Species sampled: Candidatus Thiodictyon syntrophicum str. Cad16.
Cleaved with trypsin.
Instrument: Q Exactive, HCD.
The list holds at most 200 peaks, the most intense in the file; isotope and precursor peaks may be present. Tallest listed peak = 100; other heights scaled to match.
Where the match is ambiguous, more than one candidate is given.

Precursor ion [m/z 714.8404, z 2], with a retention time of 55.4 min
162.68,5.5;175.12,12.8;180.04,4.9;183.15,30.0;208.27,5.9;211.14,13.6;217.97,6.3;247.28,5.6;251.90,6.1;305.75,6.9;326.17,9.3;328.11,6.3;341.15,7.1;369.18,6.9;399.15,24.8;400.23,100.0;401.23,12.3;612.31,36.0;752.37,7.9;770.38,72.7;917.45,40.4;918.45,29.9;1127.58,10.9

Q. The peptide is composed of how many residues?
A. Residue count: 13.

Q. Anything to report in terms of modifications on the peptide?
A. The answer is no.

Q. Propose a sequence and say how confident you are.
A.
#1 ADDPLFGTPDPQR, near certain

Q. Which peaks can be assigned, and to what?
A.
mz,ion
175.12,y1
183.15,int(PL-CO)
211.14,int(PL)
326.17,int(DPL)
328.11,int(DDP)
341.15,int(DPQ)
399.15,b4
400.23,y3
401.23,y3 isotope
612.31,y5
752.37,y7-H2O
770.38,y7
917.45,y8
918.45,y8 isotope
1127.58,y10